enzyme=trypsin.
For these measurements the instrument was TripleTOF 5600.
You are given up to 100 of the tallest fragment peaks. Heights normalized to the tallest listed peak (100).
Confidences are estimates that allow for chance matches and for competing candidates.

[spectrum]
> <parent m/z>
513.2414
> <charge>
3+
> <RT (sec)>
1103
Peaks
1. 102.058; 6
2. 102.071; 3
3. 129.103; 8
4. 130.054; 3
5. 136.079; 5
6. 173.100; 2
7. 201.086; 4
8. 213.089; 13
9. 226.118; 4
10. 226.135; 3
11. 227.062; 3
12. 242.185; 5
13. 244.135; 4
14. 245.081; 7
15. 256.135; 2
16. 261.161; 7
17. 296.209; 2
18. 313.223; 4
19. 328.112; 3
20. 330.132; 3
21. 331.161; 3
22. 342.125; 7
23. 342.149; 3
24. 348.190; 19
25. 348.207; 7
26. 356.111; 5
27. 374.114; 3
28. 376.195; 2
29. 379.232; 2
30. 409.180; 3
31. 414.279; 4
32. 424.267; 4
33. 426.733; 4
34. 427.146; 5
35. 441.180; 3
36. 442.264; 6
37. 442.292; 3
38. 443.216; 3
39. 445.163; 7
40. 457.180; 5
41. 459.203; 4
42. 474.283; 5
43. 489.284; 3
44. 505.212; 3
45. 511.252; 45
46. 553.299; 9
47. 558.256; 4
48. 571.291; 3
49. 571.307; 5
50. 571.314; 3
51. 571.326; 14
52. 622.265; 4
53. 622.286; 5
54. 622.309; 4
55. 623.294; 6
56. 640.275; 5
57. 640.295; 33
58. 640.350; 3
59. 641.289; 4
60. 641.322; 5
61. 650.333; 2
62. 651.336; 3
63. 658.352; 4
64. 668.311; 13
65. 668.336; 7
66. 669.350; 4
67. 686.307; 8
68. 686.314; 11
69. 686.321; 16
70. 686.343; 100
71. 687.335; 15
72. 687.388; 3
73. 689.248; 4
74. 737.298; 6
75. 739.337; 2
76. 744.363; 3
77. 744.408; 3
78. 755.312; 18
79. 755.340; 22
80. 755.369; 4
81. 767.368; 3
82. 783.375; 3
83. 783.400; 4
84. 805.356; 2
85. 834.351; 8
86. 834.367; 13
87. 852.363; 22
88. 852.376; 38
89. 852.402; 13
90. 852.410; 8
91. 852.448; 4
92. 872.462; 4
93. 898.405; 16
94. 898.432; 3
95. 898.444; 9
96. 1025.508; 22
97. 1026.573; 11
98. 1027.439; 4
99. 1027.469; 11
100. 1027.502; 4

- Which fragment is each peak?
  y2 +NK (261.16), y3 +S (348.19), y4 +Y (511.25), y4²⁺ (256.14), y5 +E (640.30), y6 +D (755.31), y7 +P (852.38), b2 +KL (242.19), b3 +A (313.22), b4 +E (442.26), b5 +E (571.31), b6 +D (686.34), b7 +P (783.40), b8 +D (898.41), b9 +E (1027.47), y1-H2O (129.10), y2-NH3 (244.14), y3-NH3 (331.16), y5-H2O (622.29), y6-H2O (737.30), y7-H2O (834.37), y11-NH3²⁺ (640.28), b4-H2O (424.27), b5-H2O (553.30), b6-H2O (668.34), b9-H2O²⁺ (505.21), a6 (658.35), internal-AE (201.09), internal-DP (213.09), internal-ED (245.08), internal-DPD (328.11), internal-AEE (330.13), internal-EDP (342.13), internal-EED-H2O (356.11), internal-EED (374.11), internal-LAEE (443.22), internal-AEED (445.16), E immonium (102.06), y5 iso1 (641.29), b6-H2O iso1 (669.35), b6 iso1 (687.34)

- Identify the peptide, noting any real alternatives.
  {"KLAEEDPDEYSNK": "confident, 99%"}